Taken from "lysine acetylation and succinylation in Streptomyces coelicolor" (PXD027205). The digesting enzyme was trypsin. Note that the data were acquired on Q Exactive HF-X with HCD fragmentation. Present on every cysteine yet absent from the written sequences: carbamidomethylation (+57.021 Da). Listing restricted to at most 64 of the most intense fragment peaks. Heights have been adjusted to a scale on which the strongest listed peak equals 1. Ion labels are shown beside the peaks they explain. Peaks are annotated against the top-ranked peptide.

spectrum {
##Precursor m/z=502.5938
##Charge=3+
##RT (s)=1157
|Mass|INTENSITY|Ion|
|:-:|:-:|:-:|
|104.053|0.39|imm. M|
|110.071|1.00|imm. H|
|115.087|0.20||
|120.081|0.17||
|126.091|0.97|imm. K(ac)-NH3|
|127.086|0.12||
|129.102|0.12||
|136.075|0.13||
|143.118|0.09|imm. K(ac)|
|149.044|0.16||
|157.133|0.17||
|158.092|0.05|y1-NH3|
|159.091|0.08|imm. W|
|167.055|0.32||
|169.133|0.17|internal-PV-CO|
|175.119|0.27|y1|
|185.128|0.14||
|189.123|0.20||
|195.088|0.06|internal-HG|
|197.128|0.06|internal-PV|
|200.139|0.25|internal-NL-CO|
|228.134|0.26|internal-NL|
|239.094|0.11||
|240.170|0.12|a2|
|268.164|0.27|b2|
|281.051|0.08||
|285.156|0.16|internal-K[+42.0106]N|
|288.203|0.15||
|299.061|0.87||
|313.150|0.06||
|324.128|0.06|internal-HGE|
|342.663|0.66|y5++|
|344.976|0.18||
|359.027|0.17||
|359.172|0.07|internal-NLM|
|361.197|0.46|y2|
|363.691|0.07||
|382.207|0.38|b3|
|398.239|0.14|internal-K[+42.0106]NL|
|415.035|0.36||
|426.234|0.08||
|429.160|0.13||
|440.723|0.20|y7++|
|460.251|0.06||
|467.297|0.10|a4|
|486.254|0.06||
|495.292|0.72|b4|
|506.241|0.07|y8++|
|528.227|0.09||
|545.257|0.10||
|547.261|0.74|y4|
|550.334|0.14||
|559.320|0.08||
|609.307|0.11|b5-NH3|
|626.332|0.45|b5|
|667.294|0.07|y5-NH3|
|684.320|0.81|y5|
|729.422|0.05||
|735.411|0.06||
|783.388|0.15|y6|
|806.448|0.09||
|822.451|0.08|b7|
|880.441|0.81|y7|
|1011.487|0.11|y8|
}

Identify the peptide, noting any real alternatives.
{"PK[+42.0106]NLMPVHGEWR": "very strong, 99%"}

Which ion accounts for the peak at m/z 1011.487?
That peak, m/z 1011.487, is y8: the last 8 residues (MPVHGEWR), charge 1+.

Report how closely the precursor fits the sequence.
The error is -0.9 ppm, given a calculated m/z of 502.5942.